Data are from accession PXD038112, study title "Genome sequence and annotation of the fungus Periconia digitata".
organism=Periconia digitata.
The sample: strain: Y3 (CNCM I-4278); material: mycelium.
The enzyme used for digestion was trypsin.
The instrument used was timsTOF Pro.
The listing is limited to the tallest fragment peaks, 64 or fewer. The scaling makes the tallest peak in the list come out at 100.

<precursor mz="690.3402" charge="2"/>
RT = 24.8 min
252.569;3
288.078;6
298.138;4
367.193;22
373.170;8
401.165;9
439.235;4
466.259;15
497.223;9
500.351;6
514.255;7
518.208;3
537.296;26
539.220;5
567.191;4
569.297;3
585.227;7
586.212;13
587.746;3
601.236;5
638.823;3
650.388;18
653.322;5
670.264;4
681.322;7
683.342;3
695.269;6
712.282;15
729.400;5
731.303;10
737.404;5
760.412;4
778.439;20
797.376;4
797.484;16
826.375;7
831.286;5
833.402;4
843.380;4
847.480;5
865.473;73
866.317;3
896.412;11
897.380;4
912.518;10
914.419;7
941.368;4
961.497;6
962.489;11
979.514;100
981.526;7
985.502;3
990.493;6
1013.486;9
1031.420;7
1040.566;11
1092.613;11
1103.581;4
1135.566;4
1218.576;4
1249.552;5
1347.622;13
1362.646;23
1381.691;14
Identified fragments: b3+ = 288.078 | y3+ = 367.193 | a4+ = 373.170 | b4+ = 401.165 | y4+ = 466.259 | y5+ = 537.296 | y6+ = 650.388 | parent-H2O++ = 681.322 | b7-H2O+ = 712.282 | y7+ = 778.439 | b8+ = 843.380 | y8-H2O+ = 847.480 | y8+ = 865.473 | b9-H2O+ = 896.412 | b9-NH3+ = 897.380 | b9+ = 914.419 | y9-H2O+ = 961.497 | y9-NH3+ = 962.489 | y9+ = 979.514 | b10+ = 1013.486 | y10+ = 1092.613
Interpretation: DGDINSQLAVGYK
How sure: 99%
Alternative assignments: none
Modifications: none
Molecular formula: C59H94N16O22
Calculated monoisotopic mass: 1378.6729 Da
Explained intensity: 59%
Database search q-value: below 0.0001
Protein: VID27-domain-containing protein (PDIGIT_LOCUS8366, A0A9W4XW07)
Location: 423-435
Species: Periconia digitata
Observed mass: 1378.666 Da